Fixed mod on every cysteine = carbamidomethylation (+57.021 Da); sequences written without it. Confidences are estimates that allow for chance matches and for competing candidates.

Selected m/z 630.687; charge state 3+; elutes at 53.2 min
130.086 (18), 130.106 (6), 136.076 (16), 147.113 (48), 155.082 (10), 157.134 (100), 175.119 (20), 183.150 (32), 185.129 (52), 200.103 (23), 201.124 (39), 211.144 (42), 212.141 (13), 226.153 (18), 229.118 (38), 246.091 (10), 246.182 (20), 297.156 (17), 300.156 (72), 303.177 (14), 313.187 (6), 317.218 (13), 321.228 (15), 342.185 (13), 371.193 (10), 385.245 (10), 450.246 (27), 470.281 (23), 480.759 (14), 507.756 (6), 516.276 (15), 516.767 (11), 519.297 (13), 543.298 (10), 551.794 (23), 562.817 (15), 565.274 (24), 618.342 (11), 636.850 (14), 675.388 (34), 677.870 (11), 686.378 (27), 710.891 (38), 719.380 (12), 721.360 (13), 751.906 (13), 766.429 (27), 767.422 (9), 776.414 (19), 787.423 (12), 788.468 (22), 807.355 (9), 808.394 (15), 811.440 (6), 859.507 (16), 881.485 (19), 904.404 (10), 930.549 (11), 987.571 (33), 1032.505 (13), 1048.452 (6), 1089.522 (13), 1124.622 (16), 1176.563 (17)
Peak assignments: 147.113: y1+ +K | 246.182: y2+ +V | 317.218: y3+ +A | 519.297: y5+ +MA | 675.388: y7+ +GV | 788.468: y8+ +I | 859.507: y9+ +A | 930.549: y10+ +A | 987.571: y11+ +G | 1124.622: y12+ +H | 562.817: y12++ | 710.891: y15++ +PAQ | 776.414: y16++ +M | 881.485: y18++ +PL | 226.153: b2+ +KP | 470.281: b4+ +LM | 766.429: b7+ +PAQ | 480.759: b9++ +HG | 516.276: b10++ +A | 551.794: b11++ +A | 636.850: b13++ +IG | 686.378: b14++ +V | 751.906: b15++ +M | 787.423: b16++ +A | 130.086: y1-NH3+ | 618.342: y13-NH3++ | 321.228: b3-H2O+ | 507.756: b10-NH3++ | 677.870: b14-NH3++ | 157.134: internal-AI-CO | 183.150: internal-PL-CO | 185.129: internal-AI | 200.103: internal-AQ | 211.144: internal-PL | 297.156: internal-PAQ | 313.187: internal-GAAI | 342.185: internal-PLM
Rank 1: KPLMPAQHGAAIGVMAAVK
Reliability: 0.99
Other contenders: none found
PTMs: none
Matched intensity: 65%
Bond coverage: 16 of 18
Source protein: D-lactate dehydrogenase (cytochrome) (Pden_2187, A1B435)
Location: 422-440
Taxon: Paracoccus denitrificans
Measured neutral mass: 1889.039 Da
Order not fixed by the main ion series: P5-Q7

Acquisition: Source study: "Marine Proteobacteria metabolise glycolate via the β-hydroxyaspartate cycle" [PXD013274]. Species: Paracoccus denitrificans PD1222. Recorded for this sample: strain: PD1222; material: cells; time: mid-exponential phase; extract: SDS lysate, tryptic peptides (SP3). Digestion: trypsin. Instrument for these spectra: Q Exactive.